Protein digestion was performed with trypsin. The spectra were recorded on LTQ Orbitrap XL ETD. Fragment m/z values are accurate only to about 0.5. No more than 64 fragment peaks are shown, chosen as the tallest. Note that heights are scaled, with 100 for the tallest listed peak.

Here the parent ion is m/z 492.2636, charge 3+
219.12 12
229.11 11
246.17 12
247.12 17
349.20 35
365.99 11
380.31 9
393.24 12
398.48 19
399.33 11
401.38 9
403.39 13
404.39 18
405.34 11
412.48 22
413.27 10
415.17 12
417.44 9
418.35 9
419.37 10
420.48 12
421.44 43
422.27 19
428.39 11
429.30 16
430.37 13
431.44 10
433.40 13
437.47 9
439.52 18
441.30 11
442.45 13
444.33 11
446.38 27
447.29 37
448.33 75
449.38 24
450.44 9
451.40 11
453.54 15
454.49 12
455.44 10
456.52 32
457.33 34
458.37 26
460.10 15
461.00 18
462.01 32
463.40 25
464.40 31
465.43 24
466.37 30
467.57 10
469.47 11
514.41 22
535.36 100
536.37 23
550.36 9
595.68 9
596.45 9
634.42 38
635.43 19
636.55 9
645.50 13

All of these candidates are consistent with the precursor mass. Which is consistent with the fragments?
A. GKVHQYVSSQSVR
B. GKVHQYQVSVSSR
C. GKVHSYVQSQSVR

B, that is, GKVHQYQVSVSSR. Series b and y, matched ions: 6 for A, 11 for B and 4 for C.

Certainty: high
Explained peaks: 349.20 (y3), 448.33 (y4), 535.36 (y5), 634.42 (y6), 463.40 (y8++), 645.50 (y11++), 550.36 (b5), 421.44 (b7++), 514.41 (b9++), 449.38 (y4 iso1), 536.37 (y5 iso1), 635.43 (y6 iso1)